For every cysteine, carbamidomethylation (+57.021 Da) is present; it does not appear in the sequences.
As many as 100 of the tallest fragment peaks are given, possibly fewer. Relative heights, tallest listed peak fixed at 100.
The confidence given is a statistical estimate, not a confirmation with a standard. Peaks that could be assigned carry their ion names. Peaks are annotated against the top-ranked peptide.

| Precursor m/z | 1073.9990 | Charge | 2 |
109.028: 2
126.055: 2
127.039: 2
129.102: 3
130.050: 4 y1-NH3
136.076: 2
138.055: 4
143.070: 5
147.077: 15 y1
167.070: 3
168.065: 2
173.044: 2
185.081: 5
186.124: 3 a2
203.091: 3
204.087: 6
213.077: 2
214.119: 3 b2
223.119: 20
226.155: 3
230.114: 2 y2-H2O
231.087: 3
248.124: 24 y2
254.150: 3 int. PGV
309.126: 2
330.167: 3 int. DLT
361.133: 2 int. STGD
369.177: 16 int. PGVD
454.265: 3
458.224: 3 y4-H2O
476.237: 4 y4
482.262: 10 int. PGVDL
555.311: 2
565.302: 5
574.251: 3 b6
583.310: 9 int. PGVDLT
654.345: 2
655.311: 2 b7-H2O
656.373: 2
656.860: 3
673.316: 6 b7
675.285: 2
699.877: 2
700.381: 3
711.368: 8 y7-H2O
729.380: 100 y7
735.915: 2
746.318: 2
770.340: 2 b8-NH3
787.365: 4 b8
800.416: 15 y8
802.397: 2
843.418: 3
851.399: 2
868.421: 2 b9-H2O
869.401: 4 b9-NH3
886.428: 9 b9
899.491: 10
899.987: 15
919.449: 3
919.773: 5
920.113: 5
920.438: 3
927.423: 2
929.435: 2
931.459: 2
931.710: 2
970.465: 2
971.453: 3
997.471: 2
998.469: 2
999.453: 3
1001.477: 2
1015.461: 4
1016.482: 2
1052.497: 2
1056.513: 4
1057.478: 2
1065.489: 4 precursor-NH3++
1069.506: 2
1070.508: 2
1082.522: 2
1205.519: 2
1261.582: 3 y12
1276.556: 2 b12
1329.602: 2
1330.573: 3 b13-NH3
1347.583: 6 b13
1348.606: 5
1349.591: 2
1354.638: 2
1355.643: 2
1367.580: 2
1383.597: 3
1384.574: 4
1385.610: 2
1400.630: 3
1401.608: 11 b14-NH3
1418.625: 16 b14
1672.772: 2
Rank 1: NVSTGDVNVEM[+15.9949]NAAPGVDLTQ
Assignment confidence: very high
Lower-ranked matches: none
PTMs: oxidation on M11
Monoisotopic mass: 2145.9848 Da
Error: -0.6 ppm
Matched intensity: 58%
Cleavages seen: 11 of 20
Protein: Keratin, type I cytoskeletal 10 (KRT10, P13645)
Organism: Homo sapiens
Observed mass: 2145.983 Da
Order taken from the database: N1-V2, S3-D6, E10-N12, P15-V17, D18-L19

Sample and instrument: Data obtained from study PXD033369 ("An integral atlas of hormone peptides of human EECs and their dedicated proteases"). The sample analysed here came from Homo sapiens. Conditions of this sample: genotype: wild type. The spectra come from peptides that were not subjected to protease digestion. Data were collected on Orbitrap Exploris 480.